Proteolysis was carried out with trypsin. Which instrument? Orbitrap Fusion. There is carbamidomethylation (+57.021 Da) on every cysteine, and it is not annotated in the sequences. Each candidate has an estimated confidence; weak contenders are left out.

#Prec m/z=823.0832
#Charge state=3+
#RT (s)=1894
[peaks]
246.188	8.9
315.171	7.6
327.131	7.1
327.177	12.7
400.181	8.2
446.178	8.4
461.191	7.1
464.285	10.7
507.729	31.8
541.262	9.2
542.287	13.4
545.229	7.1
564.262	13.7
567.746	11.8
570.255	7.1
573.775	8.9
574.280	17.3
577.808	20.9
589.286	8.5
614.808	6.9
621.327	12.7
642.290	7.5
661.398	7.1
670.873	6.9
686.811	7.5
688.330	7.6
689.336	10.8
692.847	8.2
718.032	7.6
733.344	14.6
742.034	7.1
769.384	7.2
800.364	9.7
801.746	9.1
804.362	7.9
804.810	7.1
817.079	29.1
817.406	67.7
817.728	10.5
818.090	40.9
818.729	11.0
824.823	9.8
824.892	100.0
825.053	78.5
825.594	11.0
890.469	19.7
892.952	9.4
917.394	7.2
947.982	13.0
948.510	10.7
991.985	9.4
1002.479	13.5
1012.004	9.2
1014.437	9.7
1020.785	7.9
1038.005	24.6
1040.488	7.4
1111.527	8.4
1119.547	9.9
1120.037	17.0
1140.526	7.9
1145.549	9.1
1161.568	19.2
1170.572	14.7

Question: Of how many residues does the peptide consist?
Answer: Peptide length = 22 residues.

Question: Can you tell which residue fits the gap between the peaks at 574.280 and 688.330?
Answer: A difference of 114.050 is observed; it matches asparagine (N), residue mass 114.043.

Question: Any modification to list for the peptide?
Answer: The answer is no.

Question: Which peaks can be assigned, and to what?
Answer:
ion	m/z
y4	464.285
y9(2+)	542.287
y10(2+) +A	577.808
y11(2+) +S	621.327
y12(2+) +V	670.873
y16(2+)	890.469
y18(2+) +EN	1012.004
y20(2+) +SQ	1119.547
b5	574.280
b6 +N	688.330
b9 +PND	1014.437
b9(2+)	507.729
b10(2+) +I	564.262
b13(2+) +VSA	692.847
b18(2+)	1002.479
b19(2+) +A	1038.005
b20(2+) +F	1111.527
y21-17(2+)	1161.568
prec-18(3+)	817.079
prec-17(3+)	817.406
int. DNVA	400.181

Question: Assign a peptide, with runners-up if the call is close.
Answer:
1. KTSQENPNDIVSAYKDNVAFVK 99%